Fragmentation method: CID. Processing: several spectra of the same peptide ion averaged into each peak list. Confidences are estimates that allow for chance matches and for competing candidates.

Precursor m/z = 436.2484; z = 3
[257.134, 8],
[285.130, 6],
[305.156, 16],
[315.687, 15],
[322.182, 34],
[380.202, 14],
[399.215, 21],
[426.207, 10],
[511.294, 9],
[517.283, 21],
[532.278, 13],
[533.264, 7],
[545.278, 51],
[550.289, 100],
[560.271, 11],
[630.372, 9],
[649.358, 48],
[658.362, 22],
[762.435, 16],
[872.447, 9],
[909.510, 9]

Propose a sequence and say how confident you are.
FIHFIVDIFR - high

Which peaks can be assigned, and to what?
550.289 -> y4 | 545.278 -> b4 | 649.358 -> y5 | 322.182 -> y2 | 658.362 -> b5 | 517.283 -> a4 | 305.156 -> y2-17 | 762.435 -> y6 | 380.202 -> b3-18 | 532.278 -> y4-18 | 909.510 -> y7 | 630.372 -> a5 | 511.294 -> int IHFI | 872.447 -> b7 | 257.134 -> int HF-28 | 533.264 -> y4-17 | 285.130 -> int HF

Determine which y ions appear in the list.
y2, y4, y5, y6 and y7.